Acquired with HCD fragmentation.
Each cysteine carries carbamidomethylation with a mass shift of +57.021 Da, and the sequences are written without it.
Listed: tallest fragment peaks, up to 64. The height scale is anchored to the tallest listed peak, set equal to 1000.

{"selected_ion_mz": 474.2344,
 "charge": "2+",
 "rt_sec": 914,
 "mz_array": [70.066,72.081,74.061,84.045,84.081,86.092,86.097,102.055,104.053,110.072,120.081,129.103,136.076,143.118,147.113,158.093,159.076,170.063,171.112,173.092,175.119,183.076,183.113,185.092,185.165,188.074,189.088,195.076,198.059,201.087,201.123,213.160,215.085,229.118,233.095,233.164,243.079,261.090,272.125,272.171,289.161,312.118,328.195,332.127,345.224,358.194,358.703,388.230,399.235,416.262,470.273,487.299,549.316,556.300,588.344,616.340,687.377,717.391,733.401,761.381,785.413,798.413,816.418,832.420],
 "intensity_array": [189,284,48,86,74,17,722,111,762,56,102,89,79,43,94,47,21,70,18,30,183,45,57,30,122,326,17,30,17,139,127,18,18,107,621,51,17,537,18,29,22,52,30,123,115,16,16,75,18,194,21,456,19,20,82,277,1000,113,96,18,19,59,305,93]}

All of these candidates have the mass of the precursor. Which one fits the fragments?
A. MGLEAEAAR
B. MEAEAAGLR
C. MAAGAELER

B (MEAEAAGLR). Tally of matched b and y ions: 2 for A, 9 for B and 2 for C.

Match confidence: 99%
Annotated peaks:
84.045 → Imm-E-H2O
86.097 → Imm-L/I
102.055 → Imm-E
104.053 → Imm-M
143.118 → int(GL-CO)
158.093 → y1-NH3
171.112 → int(GL)
173.092 → int(EA-CO)
175.119 → y1
183.076 → int(EA-H2O)
201.087 → int(EA)
233.095 → a2
243.079 → b2-H2O
261.090 → b2
272.125 → int(AEA)
328.195 → y3-NH3
332.127 → b3
345.224 → y3
399.235 → y4-NH3
416.262 → y4
470.273 → y5-NH3
487.299 → y5
616.340 → y6
687.377 → y7
798.413 → y8-H2O
816.418 → y8
Looks chimeric with: LDETVVNR [z=2] - b2 229.118, y2 289.161, y3 388.230, y5 588.344, y6 717.391, y7 832.420